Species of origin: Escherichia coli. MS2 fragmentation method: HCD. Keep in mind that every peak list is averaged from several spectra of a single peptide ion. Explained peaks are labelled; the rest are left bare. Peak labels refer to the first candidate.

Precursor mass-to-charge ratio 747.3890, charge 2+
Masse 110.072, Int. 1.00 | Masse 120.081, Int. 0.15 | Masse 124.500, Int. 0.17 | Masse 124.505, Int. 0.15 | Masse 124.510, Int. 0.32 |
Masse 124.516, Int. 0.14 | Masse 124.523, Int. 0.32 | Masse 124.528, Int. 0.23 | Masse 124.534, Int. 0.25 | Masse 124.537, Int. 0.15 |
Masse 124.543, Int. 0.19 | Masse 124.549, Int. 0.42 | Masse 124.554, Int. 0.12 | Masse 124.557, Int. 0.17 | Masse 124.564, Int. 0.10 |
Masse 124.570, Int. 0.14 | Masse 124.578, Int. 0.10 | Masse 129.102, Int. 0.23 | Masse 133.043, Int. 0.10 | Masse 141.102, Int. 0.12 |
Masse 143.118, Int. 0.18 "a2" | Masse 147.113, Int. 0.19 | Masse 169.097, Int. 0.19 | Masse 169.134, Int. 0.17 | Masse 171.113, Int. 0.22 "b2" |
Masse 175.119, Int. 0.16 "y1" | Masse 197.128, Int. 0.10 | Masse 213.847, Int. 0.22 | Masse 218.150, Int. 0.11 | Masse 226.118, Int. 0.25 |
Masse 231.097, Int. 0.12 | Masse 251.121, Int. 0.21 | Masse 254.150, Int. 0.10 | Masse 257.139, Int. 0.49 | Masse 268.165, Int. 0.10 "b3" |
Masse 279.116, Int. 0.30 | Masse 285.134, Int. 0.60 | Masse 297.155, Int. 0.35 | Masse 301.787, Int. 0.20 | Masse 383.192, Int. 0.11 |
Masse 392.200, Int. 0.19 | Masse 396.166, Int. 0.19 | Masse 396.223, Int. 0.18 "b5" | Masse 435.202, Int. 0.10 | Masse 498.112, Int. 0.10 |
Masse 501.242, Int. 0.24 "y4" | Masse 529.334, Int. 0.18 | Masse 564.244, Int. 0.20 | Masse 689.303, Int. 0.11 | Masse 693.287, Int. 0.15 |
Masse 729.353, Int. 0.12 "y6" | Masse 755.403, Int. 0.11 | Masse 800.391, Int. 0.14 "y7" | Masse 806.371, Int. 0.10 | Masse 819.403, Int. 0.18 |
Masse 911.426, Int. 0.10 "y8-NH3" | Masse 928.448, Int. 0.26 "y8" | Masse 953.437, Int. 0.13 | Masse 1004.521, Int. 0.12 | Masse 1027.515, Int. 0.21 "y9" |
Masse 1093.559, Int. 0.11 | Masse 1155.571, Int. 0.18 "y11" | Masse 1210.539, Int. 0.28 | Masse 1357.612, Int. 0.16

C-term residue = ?
Residue: arginine (R).

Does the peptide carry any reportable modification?
No, none to report.

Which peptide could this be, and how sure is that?
GLPAGAVQAIDNPDR (confident)

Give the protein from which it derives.
Gamma-glutamyl phosphate reductase (proA, P07004), residues 167 to 181.

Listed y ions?
y1, y4, y6, y7, y8, y9 and y11.

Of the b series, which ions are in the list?
b2, b3 and b5.